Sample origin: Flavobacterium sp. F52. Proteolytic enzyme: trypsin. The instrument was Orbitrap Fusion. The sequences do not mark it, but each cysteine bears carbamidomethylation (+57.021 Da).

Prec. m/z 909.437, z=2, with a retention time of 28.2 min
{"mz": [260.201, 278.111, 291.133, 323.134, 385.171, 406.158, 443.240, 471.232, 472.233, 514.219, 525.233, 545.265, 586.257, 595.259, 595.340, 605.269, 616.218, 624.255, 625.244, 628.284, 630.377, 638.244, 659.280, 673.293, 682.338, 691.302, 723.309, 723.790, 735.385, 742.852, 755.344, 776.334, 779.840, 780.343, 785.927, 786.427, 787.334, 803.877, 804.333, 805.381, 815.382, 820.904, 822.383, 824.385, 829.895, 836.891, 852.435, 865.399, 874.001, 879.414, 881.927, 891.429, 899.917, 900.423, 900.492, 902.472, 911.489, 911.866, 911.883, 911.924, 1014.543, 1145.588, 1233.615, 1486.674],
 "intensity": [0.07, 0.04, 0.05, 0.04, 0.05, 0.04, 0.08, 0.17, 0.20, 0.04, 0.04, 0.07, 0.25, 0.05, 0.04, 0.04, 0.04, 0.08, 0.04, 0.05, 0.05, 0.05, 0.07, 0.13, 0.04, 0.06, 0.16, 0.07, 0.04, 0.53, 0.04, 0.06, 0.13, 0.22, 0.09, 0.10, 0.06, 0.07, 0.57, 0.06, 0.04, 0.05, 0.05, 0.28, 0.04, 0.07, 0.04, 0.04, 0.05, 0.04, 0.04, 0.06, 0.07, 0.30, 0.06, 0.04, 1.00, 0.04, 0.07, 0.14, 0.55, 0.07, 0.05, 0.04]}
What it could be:
  GLYHDSMPGTEEQLLK (99%)
Modified residues: none
Calculated monoisotopic mass: 1816.8665 Da
Intensity explained: 51%
Backbone bonds with an ion: 10 of 15
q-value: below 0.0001
Protein match: Tyrosine--tRNA ligase (tyrS, A0ABY0M2Z2)
Ions assigned: b(7) 804.333; y(9) 1014.543; y(13) 2+ 742.852; precursor-H2O 2+ 900.423; y(14) 2+ 824.385; b(5) 586.257; b(14) 2+ M+1 780.343; b(4) 471.232; b(13) 2+ 723.309; b(14) 2+ 779.840; b(6) 673.293; a(4) 443.240; y(10) 1145.588; b(12) 2+ 659.280; y(2) 260.201; a(7) 776.334; int. PGTE 385.171; y(5) 630.377; y(14)-H2O 2+ 815.382